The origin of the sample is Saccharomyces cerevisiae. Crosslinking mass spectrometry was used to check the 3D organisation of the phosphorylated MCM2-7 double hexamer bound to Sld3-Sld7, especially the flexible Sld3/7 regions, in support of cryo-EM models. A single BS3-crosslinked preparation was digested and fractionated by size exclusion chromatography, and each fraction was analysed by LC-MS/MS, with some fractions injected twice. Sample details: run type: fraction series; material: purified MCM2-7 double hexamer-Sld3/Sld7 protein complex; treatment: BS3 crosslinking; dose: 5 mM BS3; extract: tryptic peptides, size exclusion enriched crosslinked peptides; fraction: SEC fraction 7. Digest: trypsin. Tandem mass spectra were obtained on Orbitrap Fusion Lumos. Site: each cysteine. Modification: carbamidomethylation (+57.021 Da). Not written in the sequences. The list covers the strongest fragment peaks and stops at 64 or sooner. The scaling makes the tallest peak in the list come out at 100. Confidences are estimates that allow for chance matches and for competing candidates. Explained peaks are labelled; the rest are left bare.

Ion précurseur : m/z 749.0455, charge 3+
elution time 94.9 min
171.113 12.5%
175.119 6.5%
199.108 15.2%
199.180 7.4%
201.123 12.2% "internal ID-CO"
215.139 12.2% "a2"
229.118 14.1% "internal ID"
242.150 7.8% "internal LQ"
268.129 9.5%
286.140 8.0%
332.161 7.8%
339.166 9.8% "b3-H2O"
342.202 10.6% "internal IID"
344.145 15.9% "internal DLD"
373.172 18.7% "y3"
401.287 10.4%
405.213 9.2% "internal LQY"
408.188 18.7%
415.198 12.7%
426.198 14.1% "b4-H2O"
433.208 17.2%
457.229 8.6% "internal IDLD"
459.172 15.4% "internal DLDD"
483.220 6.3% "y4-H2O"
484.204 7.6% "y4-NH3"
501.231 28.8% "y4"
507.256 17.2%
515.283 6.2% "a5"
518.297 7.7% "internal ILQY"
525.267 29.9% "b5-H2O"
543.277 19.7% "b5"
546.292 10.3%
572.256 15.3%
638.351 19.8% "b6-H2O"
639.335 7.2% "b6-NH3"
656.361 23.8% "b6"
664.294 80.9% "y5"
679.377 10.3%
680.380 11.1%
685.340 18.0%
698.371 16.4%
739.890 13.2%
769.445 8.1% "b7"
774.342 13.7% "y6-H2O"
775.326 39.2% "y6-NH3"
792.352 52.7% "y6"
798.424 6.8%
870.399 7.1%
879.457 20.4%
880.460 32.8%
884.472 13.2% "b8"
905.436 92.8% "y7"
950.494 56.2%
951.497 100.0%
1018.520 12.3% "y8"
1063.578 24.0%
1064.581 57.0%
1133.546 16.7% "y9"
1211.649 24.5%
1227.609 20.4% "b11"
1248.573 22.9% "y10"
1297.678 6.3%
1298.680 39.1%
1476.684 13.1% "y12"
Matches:
- ELNSVIIDLDDILQYQN(-17.03)EK - 0.70